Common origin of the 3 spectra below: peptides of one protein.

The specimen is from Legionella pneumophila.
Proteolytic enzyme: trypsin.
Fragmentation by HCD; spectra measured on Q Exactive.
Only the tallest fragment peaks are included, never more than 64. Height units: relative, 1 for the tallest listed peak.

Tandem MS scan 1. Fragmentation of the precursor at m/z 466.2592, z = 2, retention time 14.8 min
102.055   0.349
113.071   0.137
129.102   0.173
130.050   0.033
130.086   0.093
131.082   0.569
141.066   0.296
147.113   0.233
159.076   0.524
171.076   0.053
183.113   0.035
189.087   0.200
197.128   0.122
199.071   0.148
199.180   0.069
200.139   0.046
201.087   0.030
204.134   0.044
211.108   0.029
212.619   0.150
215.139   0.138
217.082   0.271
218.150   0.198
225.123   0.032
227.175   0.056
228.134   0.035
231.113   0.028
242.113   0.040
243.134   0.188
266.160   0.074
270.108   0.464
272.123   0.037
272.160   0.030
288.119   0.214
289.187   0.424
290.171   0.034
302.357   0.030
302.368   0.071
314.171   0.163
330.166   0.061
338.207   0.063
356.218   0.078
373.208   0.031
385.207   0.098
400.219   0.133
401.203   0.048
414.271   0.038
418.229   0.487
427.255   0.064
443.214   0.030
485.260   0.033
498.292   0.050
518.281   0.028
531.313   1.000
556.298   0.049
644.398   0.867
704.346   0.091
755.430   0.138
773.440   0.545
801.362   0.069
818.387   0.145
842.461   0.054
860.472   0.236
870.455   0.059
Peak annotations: y(1) +K = 147.113, y(2) +A = 218.150, y(3) +A = 289.187, y(4) +E = 418.229, y(5) +I = 531.313, y(5)^2 = 266.160, y(6) +I = 644.398, y(7) +E = 773.440, y(8) +S = 860.472, b(2) +AS = 159.076, b(3) +E = 288.119, b(4) +I = 401.203, y(1)-H2O = 129.102, y(1)-NH3 = 130.086, y(2)-H2O = 200.139, y(3)-NH3 = 272.160, y(4)-H2O = 400.219, y(7)-H2O = 755.430, y(8)-H2O = 842.461, b(2)-H2O = 141.066, b(3)-H2O = 270.108, a(2) = 131.082, a(4) = 373.208, SE-CO internal = 189.087, SE-H2O internal = 199.071, II-CO internal = 199.180, EA internal = 201.087, EI-CO internal = 215.139, SE internal = 217.082, EI-H2O internal = 225.123, II internal = 227.175, EI internal = 243.134, EAA internal = 272.123, IEA internal = 314.171, SEI internal = 330.166, EII-H2O internal = 338.207, EII internal = 356.218, IEAA internal = 385.207, IIEA internal = 427.255, EIIE internal = 485.260, E immonium = 102.055
Peptide: ASEIIEAAK, almost certain

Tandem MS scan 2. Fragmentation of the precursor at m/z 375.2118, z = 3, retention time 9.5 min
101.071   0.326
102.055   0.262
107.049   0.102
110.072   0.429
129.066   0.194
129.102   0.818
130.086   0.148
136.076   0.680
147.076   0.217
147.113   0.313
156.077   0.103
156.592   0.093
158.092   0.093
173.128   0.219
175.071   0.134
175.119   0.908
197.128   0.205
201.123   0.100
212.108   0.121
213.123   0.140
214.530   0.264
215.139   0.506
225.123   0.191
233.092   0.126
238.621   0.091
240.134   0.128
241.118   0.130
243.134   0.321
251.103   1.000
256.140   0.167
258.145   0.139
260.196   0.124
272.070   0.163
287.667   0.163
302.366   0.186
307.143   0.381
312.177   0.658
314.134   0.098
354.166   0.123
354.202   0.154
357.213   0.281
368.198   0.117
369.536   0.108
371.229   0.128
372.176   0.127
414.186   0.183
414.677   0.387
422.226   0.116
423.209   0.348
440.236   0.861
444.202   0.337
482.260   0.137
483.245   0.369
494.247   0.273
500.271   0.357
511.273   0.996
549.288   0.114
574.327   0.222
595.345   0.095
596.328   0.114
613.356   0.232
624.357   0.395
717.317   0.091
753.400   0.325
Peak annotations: y(1) +R = 175.119, y(2) +H = 312.177, y(2)^2 = 156.592, y(3) +Q = 440.236, y(4) +A = 511.273, y(4)^2 = 256.140, y(5) +L = 624.357, y(6) +E = 753.400, b(2) +KE = 258.145, b(3) +L = 371.229, b(4) +E = 500.271, b(5) +L = 613.356, y(1)-NH3 = 158.092, y(3)-H2O = 422.226, y(3)-NH3 = 423.209, y(3)-NH3^2 = 212.108, y(4)-NH3 = 494.247, y(6)-H2O^2 = 368.198, b(2)-H2O = 240.134, b(2)-NH3 = 241.118, b(3)-NH3 = 354.202, b(4)-H2O = 482.260, b(4)-NH3 = 483.245, b(5)-H2O = 595.345, b(5)-NH3 = 596.328, precursor-NH3^3 = 369.536, EL-CO internal = 215.139, EL-H2O internal = 225.123, EL internal = 243.134, ELE-H2O internal = 354.166, ELE internal = 372.176, Q immonium = 101.071, E immonium = 102.055, H immonium = 110.072
Peptide: KELELAQHR, almost certain

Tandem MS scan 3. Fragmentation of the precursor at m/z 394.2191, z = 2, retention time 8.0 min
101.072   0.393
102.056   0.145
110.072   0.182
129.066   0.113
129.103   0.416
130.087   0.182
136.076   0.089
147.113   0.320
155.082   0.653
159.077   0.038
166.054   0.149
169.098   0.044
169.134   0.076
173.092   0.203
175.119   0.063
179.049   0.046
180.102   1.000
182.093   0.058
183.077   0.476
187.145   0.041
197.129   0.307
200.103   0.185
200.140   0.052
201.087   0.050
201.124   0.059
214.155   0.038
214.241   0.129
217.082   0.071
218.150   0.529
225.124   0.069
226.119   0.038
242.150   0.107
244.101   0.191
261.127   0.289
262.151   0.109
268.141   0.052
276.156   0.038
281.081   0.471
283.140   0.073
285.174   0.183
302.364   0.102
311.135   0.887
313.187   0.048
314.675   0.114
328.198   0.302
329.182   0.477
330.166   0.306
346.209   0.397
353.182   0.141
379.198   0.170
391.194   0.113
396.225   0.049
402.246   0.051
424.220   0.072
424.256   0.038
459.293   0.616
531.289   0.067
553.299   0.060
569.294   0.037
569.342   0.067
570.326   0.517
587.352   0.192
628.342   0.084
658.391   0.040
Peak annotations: y(1) +K = 147.113, y(2) +A = 218.150, y(3) +Q = 346.209, y(4) +I = 459.293, y(5) +Q = 587.352, y(6) +A = 658.391, b(2) +EA = 201.087, y(1)-H2O = 129.103, y(1)-NH3 = 130.087, y(2)-H2O = 200.140, y(2)-NH3 = 201.124, y(3)-H2O = 328.198, y(3)-NH3 = 329.182, y(5)-NH3 = 570.326, b(2)-H2O = 183.077, b(3)-H2O = 311.135, b(4)-H2O = 424.220, a(1) = 102.056, a(2) = 173.092, AQ internal = 200.103, QI-CO internal = 214.155, QI internal = 242.150, AQI internal = 313.187, Q immonium = 101.072
Peptide: EAQIQAK, almost certain

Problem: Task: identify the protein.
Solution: ATP synthase subunit b (atpF, Q5ZR97).

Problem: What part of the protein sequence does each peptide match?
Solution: KELELAQHR (52-60), ASEIIEAAK (83-91), EAQIQAK (97-103).

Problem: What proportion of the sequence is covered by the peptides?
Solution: They cover 16% of the protein, 25 of its 156 residues.